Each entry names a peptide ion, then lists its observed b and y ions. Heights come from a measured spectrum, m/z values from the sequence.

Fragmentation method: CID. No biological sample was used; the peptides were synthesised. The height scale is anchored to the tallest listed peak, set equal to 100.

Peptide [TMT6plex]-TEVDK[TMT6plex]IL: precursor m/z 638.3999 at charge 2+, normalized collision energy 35
331.218 9 b1
460.260 25 b2
473.295 1 y6^2
516.310 69 b5^2
559.329 29 b3
572.853 86 b6^2
602.444 97 y3
674.356 100 b4
717.471 14 y4
816.539 20 y5
945.582 14 y6

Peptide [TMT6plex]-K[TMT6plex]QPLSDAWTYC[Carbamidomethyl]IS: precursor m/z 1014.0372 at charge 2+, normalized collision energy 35
379.165 1 y3
564.345 47 b6^2
587.428 10 b1
599.863 21 b7^2
692.903 29 b8^2
715.487 16 b2
743.427 42 b9^2
812.539 57 b3
824.959 21 b10^2
829.355 1 y6
900.392 1 y7
904.974 100 b11^2
925.624 9 b4
961.516 21 b12^2
1127.682 32 b6
1198.720 13 b7
1312.588 4 y11
1384.799 14 b8
1485.847 6 b9
1648.910 5 b10

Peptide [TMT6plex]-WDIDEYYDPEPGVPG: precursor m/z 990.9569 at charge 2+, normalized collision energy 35
426.235 24 y5
644.361 3 b3
652.330 15 y7
759.387 6 b4
767.357 12 y8
888.430 15 b5
930.420 6 y9
1051.493 9 b6
1093.484 3 y10
1214.557 36 b7
1329.584 73 b8
1555.679 100 b10
1808.822 82 b13

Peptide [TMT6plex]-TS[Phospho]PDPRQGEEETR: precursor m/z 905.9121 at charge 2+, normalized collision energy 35
276.167 1 y2
498.216 4 b2
534.252 1 y4
551.268 4 y9^2
595.269 1 b3
663.294 1 y5
710.296 70 b4
807.349 5 b5
818.856 1 b12^2
848.374 30 y7
1101.528 100 y9
1148.530 2 b8
1277.573 1 b9
1313.608 3 y11
1535.658 1 b11

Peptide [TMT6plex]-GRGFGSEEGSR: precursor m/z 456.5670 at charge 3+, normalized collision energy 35
175.119 10 y1
222.150 5 b2^2
250.661 3 b3^2
262.151 2 y2
287.192 3 b1
319.172 22 y3
324.195 2 b4^2
352.706 7 b5^2
361.159 2 y7^2
396.222 7 b6^2
434.693 100 y8^2
443.293 5 b2
448.215 38 y4
460.743 13 b7^2
525.264 23 b8^2
541.255 3 y10^2
553.775 23 b9^2
577.258 8 y5
597.291 30 b10^2
664.290 7 y6
721.311 7 y7
925.401 2 y9

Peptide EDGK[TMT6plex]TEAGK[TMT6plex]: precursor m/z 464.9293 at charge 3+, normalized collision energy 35
217.152 2 y2^2
245.077 3 b2
252.671 7 y3^2
302.098 6 b3
317.192 2 y4^2
330.182 3 b4^2
367.716 6 y5^2
376.276 13 y1
380.706 5 b5^2
433.297 92 y2
445.227 55 b6^2
480.745 20 b7^2
504.334 100 y3
509.256 5 b8^2
546.345 2 y6^2
574.856 8 y7^2
632.369 3 y8^2
633.377 12 y4
659.356 8 b4
734.425 3 y5
760.404 2 b5